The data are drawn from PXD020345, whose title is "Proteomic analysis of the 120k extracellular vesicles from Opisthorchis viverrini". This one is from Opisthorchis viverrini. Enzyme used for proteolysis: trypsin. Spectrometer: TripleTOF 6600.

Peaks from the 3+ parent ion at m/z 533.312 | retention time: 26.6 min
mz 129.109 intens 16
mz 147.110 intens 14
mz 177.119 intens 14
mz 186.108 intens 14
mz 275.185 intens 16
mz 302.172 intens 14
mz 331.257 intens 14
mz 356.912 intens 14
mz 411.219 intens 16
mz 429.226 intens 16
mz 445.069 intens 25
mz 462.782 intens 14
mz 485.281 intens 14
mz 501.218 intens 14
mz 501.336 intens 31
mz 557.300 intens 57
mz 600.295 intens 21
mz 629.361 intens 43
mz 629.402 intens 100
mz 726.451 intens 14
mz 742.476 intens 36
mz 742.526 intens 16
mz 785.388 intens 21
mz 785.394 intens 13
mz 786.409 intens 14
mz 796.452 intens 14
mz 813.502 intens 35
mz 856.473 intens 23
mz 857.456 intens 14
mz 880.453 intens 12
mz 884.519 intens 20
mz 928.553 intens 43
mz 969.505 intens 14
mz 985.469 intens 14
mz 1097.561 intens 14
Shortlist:
* LKGSGNLDAIQIIQK (0.90)
Modifications: none | Calculated monoisotopic mass: 1596.9199 Da | Backbone bonds with an ion: 5 of 14 | Organism: Opisthorchis viverrini | Precursor neutral mass: 1596.914 Da | Order not fixed by the main ion series: L1-N6, D8-A9, I12-K15
Ions assigned: 485.281 = b10^2, 501.336 = y4, 557.300 = b6, 629.402 = y5, 742.476 = y6, 928.553 = y8